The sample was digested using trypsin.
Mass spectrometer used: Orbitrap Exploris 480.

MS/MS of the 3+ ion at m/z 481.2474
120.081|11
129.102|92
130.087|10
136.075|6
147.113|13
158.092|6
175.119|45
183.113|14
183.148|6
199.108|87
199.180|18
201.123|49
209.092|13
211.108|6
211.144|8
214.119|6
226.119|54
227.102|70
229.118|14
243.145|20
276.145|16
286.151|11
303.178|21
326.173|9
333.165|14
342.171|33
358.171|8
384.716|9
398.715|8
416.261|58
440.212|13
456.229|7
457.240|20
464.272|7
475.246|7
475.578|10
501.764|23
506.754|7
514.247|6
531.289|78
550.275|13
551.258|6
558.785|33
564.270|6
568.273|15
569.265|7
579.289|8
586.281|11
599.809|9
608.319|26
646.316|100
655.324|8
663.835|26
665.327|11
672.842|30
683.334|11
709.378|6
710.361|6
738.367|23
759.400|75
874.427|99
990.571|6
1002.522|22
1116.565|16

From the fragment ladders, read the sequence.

The precursor at m/z 481.2474 with charge 3+ has a neutral mass of 1440.720 Da.

The y ladder begins at 19.018 (water plus a proton) and is read from the C-terminus:
y1 175.119: +156.101 = R
y2 303.178: +128.059 = Q
y3 416.261: +113.083 = L/I
y4 531.289: +115.028 = D
y5 646.316: +115.027 = D
y6 759.400: +113.084 = L/I
y7 874.427: +115.027 = D
y8 1002.522: +128.095 = K
y9 1116.565: +114.043 = N
The whole peptide (MH+) lies 325.16 above the last y ion, matching a gap of unknown composition

Reading from the N-terminal end, the b series starts at a proton (1.007):
b2 227.102: +226.095 = maybe E + P; order not shown
b3 326.173: +99.071 = V
b4 440.212: +114.039 = N
b6 683.334: +243.122 = maybe D + K, or R + S; order not shown

These steps get as far as <gap 226.095>VNKDLDDLQR, leaving the gaps open. L stands for leucine or isoleucine, which have the same mass.

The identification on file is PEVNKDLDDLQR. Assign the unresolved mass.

226.095 = PE (calculated 226.095)
Peptide mass: 1440.721 Da (calculated).

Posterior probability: 99%
Peak annotations: 175.12 [y1], 303.18 [y2], 416.26 [y3], 531.29 [y4], 646.32 [y5], 759.40 [y6], 874.43 [y7], 1002.52 [y8], 501.76 [y8 2+], 1116.57 [y9], 558.79 [y9 2+], 608.32 [y10 2+], 672.84 [y11 2+], 227.10 [b2], 326.17 [b3], 440.21 [b4], 683.33 [b6], 342.17 [b6 2+], 398.72 [b7 2+], 456.23 [b8 2+], 158.09 [y1-NH3], 286.15 [y2-NH3], 550.28 [y9-NH3 2+], 599.81 [y10-NH3 2+], 663.84 [y11-H2O 2+], 209.09 [b2-H2O], 276.15 [b5-NH3 2+], 665.33 [b6-H2O], 333.17 [b6-H2O 2+], 199.11 [a2], 475.25 [parent-H2O 3+], 201.12 [internal-EV-CO], 211.11 [internal-EV-H2O], 214.12 [internal-VN], 229.12 [internal-EV], 243.15 [internal-NK], 358.17 [internal-NKD], 457.24 [internal-VNKD], 475.58 [parent-H2O 3+ M+1]